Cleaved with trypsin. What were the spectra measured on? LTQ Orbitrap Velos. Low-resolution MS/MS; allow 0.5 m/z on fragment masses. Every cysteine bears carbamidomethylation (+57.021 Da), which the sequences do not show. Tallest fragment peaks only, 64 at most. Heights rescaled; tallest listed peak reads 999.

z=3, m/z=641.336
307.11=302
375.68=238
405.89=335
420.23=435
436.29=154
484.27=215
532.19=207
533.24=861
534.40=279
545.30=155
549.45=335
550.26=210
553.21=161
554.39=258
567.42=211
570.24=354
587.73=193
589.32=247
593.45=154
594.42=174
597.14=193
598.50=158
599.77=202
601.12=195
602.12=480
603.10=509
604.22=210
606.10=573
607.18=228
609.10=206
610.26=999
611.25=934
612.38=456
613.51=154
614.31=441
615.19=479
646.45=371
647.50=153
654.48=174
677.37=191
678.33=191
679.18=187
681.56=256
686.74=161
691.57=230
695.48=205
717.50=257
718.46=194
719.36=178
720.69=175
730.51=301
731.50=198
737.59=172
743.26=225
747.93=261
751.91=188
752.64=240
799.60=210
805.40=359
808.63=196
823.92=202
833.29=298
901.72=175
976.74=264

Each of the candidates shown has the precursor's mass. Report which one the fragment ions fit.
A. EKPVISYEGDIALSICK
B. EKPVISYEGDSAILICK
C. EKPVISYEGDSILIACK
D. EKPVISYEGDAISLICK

Answer B: EKPVISYEGDSAILICK.

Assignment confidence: high, 99%
What each peak is: y2 (307.11) | y3 (420.23) | b4-H2O (436.29) | y4 (533.24) | y4 M+1 (534.40) | y10(2+) (553.21) | b5 (567.42) | b11(2+) (603.10) | y5 (646.45) | y5 M+1 (647.50) | b6 (654.48) | y12(2+) (678.33) | b13(2+) (695.48) | y6 (717.50) | b14(2+) (751.91) | b15(2+) (808.63) | y15(2+) (833.29)